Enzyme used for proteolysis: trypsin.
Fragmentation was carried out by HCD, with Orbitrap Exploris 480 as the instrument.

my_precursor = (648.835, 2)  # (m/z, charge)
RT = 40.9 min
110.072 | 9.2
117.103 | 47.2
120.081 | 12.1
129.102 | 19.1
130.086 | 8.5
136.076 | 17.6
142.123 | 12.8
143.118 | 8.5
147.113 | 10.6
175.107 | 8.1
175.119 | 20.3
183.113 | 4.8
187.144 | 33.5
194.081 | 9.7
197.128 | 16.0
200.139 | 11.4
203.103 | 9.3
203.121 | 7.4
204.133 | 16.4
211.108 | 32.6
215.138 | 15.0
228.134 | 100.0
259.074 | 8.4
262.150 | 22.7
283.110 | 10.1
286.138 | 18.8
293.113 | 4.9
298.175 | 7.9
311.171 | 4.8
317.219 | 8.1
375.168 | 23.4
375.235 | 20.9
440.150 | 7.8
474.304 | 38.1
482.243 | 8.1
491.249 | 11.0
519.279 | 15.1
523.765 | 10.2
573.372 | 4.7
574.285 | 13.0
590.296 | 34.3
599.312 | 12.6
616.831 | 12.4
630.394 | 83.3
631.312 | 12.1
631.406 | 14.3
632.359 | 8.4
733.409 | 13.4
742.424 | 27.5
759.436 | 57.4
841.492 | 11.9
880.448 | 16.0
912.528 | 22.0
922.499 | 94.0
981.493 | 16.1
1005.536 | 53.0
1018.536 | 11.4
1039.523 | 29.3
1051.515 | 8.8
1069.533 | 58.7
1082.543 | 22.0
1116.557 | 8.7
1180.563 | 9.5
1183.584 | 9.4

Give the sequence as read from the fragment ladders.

Precursor m/z = 648.835, charge = 2+, neutral mass = 1295.655 Da.

The y ladder begins at 19.018 (water plus a proton) and is read from the C-terminus:
y1 147.113: +128.095 = K
y2 204.133: +57.020 = G
y3 317.219: +113.086 = L/I
y5 519.279: +202.060 = maybe A + M, or C + V, or D + S; order not shown
y6 632.359: +113.080 = L/I
y7 733.409: +101.050 = T
y8 880.448: +147.039 = M(+15.99)
y9 981.493: +101.045 = T
y10 1082.543: +101.050 = T
y11 1183.584: +101.041 = T
Remaining mass between the last y ion and MH+: 113.08 = L/I

These steps get as far as LTTTM[Oxidation]TL[202.060]LGK, leaving the gaps open. Mass does not tell L from I, so L stands for either.

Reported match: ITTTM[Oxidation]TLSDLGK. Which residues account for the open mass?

SD accounts for the 202.060 gap (calc. 202.059).
Peptide mass: 1295.664 Da (calculated).

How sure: very likely, 90%
Fragment matches: {"129.102": "y1-H2O", "130.086": "y1-NH3", "147.113": "y1", "187.144": "a2", "197.128": "b2-H2O", "204.133": "y2", "215.138": "b2", "298.175": "b3-H2O", "317.219": "y3", "482.243": "y9-H2O 2+", "491.249": "y9 2+", "519.279": "y5", "632.359": "y6", "733.409": "y7", "880.448": "y8", "981.493": "y9", "1018.536": "y10-CH4SO", "1082.543": "y10", "1183.584": "y11"}
Looks chimeric with: VQM[Oxidation]YEGVVISR (2+), giving y1 175.119, b2 228.134, y2 262.150, b3 375.168, y3 375.235, y4 474.304, y5 573.372, y6 630.394, y7 759.436, y8 922.499, y9 1069.533